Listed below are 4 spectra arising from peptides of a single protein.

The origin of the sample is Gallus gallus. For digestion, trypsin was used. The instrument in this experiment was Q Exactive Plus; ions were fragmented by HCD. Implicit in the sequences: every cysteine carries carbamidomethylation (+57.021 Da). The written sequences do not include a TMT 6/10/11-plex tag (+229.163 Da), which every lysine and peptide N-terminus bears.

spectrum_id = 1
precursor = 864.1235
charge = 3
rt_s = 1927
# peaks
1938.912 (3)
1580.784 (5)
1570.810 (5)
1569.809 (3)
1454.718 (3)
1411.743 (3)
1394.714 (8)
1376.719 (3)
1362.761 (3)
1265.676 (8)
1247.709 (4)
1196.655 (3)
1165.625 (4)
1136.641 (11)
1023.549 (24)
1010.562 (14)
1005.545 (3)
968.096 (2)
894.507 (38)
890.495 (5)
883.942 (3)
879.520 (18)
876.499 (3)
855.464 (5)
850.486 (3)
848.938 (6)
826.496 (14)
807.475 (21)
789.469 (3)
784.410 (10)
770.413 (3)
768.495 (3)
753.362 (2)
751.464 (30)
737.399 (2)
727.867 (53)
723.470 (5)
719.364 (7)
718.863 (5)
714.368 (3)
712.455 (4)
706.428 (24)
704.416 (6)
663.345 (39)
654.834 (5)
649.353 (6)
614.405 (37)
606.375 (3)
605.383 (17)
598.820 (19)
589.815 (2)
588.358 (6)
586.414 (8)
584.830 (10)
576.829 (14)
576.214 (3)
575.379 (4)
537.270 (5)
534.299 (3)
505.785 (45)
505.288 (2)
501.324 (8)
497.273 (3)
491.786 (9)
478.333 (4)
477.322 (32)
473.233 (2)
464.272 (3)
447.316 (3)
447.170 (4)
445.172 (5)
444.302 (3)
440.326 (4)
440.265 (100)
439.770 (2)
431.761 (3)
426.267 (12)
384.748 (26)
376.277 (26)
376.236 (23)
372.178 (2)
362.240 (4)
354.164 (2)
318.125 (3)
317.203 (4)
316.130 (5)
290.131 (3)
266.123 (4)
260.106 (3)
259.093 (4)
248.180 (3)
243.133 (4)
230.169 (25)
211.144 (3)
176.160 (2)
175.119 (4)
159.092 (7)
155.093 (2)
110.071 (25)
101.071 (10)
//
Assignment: LTGLHQMWEELESTTQTK (confidence 0.99)
Identified fragments: 101.071 (Q immonium); 110.071 (H immonium); 159.092 (W immonium); 230.169 (whole tag); 243.133 (EL internal); 259.093 (EE internal); 260.106 (QM internal); 266.123 (HQ internal); 290.131 (STT internal); 316.130 (WE internal); 318.125 (MW internal); 354.164 (EEL-H2O internal); 372.178 (EEL internal); 376.236 (b5(2+)); 376.277 (y1); 440.265 (b6(2+)); 444.302 (b2); 445.172 (WEE internal); 447.170 (MWE internal); 477.322 (y2); 497.273 (b7-NH3(2+)); 501.324 (b3); 505.785 (b7(2+)); 576.214 (MWEE internal); 586.414 (a4); 588.358 (y3-NH3); 589.815 (b8-H2O(2+)); 598.820 (b8(2+)); 605.383 (y3); 614.405 (b4); 654.834 (b9-NH3(2+)); 663.345 (b9(2+)); 706.428 (y4); 718.863 (b10-H2O(2+)); 719.364 (b10-H2O(2+)+i); 723.470 (a5); 727.867 (b10(2+)); 751.464 (b5); 784.410 (b11(2+)); 789.469 (y5-H2O); 807.475 (y5); 848.938 (b12(2+)); 876.499 (y6-H2O); 879.520 (b6); 894.507 (y6); 1005.545 (y7-H2O); 1010.562 (b7); 1023.549 (y7); 1136.641 (y8); 1265.676 (y9); 1376.719 (y10-H2O); 1394.714 (y10); 1454.718 (b10); 1580.784 (y11)

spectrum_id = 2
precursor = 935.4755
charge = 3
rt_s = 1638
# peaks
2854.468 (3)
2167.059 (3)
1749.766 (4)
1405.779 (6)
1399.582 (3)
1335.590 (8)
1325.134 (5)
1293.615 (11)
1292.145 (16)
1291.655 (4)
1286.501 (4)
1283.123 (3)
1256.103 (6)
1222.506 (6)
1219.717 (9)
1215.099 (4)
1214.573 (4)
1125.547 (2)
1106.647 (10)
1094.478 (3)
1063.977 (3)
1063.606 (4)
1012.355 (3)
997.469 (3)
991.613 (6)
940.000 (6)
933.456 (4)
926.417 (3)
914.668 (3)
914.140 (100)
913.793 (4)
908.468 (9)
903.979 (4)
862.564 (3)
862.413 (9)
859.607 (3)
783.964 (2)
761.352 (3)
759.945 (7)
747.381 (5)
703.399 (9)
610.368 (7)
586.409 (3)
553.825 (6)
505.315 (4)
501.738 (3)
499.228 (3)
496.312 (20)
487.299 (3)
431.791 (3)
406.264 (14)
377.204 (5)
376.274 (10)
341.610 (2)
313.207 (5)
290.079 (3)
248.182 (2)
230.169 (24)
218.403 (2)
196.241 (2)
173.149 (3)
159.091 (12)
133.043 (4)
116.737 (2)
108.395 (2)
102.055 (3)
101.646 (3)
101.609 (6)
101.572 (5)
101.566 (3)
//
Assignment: M[+15.9949]FSEADACELWIDEKEK (confidence 0.99)
Identified fragments: 102.055 (E immonium); 133.043 (C(cam) immonium); 159.091 (W immonium); 230.169 (whole tag); 376.274 (y1); 377.204 (b1); 431.791 (y3(2+)); 487.299 (y2-H2O); 496.312 (y4(2+)); 505.315 (y2); 553.825 (y5(2+)); 610.368 (y6(2+)); 703.399 (y7(2+)); 747.381 (b5-CH4SO); 759.945 (y8(2+)); 862.413 (b6-CH4SO); 862.564 (y3); 914.140 (precursor-CH4SO(3+)); 926.417 (b6); 940.000 (y11(2+)); 991.613 (y4); 997.469 (b7); 1106.647 (y5); 1219.717 (y6); 1286.501 (b9); 1399.582 (b10); 1405.779 (y7)

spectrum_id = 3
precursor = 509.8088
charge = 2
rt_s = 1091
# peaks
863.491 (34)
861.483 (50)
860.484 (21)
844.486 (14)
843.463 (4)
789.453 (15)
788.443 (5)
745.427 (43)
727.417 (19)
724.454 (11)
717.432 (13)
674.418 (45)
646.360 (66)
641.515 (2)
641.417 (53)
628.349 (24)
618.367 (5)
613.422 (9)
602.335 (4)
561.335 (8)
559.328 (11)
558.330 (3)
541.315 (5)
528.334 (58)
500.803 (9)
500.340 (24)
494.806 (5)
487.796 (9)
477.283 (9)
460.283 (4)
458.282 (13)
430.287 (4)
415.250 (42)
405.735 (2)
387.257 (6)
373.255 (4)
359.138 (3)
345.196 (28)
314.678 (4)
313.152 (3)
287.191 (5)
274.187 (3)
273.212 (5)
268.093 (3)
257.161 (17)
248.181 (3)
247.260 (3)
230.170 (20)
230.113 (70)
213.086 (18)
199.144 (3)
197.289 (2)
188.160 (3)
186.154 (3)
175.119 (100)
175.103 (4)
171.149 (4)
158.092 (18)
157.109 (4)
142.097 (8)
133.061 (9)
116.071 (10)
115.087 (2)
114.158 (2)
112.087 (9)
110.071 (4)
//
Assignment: DLTSVVR (confidence 0.99)
Identified fragments: 112.087 (R-NH3 immonium); 157.109 (y1-H2O); 158.092 (y1-NH3); 171.149 (VV-CO internal); 175.119 (y1); 199.144 (VV internal); 230.170 (whole tag); 257.161 (y2-NH3); 274.187 (y2); 345.196 (b1); 373.255 (y3); 430.287 (a2); 458.282 (b2); 460.283 (y4); 500.803 (precursor-H2O(2+)); 541.315 (b3-H2O); 559.328 (b3); 561.335 (y5); 618.367 (a4); 628.349 (b4-H2O); 646.360 (b4); 674.418 (y6); 717.432 (a5); 727.417 (b5-H2O); 745.427 (b5)

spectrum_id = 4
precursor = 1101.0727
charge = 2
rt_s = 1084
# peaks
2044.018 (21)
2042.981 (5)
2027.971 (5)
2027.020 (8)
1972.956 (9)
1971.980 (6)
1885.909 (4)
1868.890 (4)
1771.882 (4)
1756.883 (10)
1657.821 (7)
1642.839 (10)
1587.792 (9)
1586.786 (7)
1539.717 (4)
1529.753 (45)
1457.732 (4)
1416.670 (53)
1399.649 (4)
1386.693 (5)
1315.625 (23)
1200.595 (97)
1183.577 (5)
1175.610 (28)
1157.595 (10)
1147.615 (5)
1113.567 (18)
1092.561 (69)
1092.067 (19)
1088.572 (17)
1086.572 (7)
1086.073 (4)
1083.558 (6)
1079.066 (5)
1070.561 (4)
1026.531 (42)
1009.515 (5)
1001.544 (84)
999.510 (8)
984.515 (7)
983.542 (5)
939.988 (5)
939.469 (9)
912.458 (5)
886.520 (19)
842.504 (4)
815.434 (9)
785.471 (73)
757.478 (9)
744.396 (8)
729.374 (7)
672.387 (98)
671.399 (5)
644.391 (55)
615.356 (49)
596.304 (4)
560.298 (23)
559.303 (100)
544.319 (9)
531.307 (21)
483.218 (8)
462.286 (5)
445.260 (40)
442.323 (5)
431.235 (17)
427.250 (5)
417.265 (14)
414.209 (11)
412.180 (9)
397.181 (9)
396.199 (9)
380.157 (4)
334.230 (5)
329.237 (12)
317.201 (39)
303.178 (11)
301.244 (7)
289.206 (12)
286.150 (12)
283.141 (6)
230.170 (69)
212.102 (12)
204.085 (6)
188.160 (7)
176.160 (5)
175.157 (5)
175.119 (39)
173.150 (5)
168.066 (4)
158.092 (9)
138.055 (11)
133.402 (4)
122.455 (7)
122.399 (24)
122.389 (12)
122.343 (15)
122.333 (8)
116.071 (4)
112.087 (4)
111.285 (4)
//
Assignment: SQNIITDSSPNAEAIQQR (confidence 0.99)
Identified fragments: 112.087 (R-NH3 immonium); 158.092 (y1-NH3); 175.119 (y1); 212.102 (PN internal); 230.170 (whole tag); 283.141 (PNA internal); 286.150 (y2-NH3); 289.206 (a1); 303.178 (y2); 317.201 (b1); 412.180 (PNAE internal); 414.209 (y3-NH3); 417.265 (a2); 427.250 (b2-H2O); 431.235 (y3); 445.260 (b2); 483.218 (PNAEA internal); 531.307 (a3); 544.319 (y4); 559.303 (b3); 596.304 (PNAEAI internal); 615.356 (y5); 644.391 (a4); 672.387 (b4); 744.396 (y6); 757.478 (a5); 785.471 (b5); 815.434 (y7); 886.520 (b6); 912.458 (y8-NH3); 983.542 (b7-H2O); 984.515 (b7-NH3); 1001.544 (b7); 1026.531 (y9); 1070.561 (b8-H2O); 1088.572 (b8); 1092.067 (precursor-H2O(2+)); 1092.561 (precursor-NH3(2+)); 1113.567 (y10); 1147.615 (a9); 1157.595 (b9-H2O); 1175.610 (b9); 1183.577 (y11-NH3); 1200.595 (y11); 1315.625 (y12); 1386.693 (b11); 1399.649 (y13-NH3); 1416.670 (y13); 1457.732 (b12); 1529.753 (y14); 1586.786 (b13); 1587.792 (b13+i); 1642.839 (y15); 1657.821 (b14); 1756.883 (y16); 2027.020 (b17)

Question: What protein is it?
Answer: Spectrin beta chain (SPTBN1, A0A1D5PJY1).